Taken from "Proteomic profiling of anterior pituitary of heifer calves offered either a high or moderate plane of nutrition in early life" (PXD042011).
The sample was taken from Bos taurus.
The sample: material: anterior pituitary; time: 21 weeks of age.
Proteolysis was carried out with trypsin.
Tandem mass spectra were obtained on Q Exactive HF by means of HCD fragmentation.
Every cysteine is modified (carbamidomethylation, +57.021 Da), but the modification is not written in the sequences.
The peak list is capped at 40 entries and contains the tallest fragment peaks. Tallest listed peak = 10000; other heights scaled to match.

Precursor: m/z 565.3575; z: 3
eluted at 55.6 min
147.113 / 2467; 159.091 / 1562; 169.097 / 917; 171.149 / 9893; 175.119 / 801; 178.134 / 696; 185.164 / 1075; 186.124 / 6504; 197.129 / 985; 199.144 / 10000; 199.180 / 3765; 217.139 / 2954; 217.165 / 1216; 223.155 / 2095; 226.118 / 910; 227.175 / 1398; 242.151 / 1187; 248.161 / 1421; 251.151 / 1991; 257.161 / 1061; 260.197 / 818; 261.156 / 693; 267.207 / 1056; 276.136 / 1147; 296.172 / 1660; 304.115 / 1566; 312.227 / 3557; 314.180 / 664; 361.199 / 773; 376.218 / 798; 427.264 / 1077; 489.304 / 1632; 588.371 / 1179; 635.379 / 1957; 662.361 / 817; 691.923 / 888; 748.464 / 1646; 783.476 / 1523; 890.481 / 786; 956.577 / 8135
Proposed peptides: {"VVIIGAGKPATVVLQTK": 0.99}
Chemical formula: C78H140N20O21 | Calculated monoisotopic mass: 1693.0502 Da | Precursor mass error: +0.3 ppm | Bond coverage: 9 of 16 | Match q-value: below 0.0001 | Source protein: Neutral alpha-glucosidase AB (GANAB, F1N6Y1) | Precursor neutral mass: 1693.051 Da
Ions assigned: y1 = 147.113, internal-PA = 169.097, a2 = 171.149, internal-GK = 186.124, b2 = 199.144, internal-II-CO = 199.180, internal-II = 227.175, internal-LQ = 242.151, y2 = 248.161, internal-AGK = 257.161, b3 = 312.227, internal-GAGK = 314.180, y3 = 376.218, y4 = 489.304, y5 = 588.371, y13 2+ = 635.379, y14 2+ = 691.923, y15 2+ = 748.464, y9 = 956.577